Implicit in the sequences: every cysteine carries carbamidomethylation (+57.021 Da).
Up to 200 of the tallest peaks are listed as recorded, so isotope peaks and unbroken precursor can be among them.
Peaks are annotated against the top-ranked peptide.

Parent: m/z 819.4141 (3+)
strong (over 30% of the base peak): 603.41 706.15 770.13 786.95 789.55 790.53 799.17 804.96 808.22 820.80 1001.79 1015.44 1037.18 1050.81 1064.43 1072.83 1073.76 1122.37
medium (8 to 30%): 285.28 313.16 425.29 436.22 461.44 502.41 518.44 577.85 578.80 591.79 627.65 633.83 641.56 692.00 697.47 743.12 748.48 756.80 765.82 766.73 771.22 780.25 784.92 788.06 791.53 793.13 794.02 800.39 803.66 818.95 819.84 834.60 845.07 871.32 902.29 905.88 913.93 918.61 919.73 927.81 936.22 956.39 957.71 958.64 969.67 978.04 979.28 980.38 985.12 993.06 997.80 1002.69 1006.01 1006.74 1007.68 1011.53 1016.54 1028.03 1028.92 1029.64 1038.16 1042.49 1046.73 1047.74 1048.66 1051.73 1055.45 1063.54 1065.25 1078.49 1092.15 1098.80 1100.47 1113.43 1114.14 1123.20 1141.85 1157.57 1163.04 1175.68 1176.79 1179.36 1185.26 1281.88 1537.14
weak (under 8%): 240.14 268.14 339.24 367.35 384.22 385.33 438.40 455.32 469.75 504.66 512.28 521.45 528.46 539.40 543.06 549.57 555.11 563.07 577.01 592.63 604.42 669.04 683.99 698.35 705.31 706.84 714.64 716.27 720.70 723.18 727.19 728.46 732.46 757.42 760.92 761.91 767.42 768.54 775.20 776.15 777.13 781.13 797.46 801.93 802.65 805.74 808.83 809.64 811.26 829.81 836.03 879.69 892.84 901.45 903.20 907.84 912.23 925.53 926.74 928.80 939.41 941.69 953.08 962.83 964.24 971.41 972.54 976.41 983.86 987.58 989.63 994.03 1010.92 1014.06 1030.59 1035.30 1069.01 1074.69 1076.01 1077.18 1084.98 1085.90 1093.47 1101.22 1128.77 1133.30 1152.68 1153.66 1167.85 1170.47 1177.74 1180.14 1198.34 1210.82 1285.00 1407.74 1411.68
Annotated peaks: no ion series assigned
Possible identities: unassigned
Precursor neutral mass: 2455.220 Da

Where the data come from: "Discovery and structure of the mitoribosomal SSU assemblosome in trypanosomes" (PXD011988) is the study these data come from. This sample is of Trypanosoma brucei brucei TREU927 origin. Conditions of this sample: strain: TREU927; material: affinity-purified mitoribosomal small subunit assembly intermediate. For digestion, trypsin was used. Tandem mass spectra were obtained on LTQ Orbitrap Elite. Fragment tolerance: 0.5 m/z.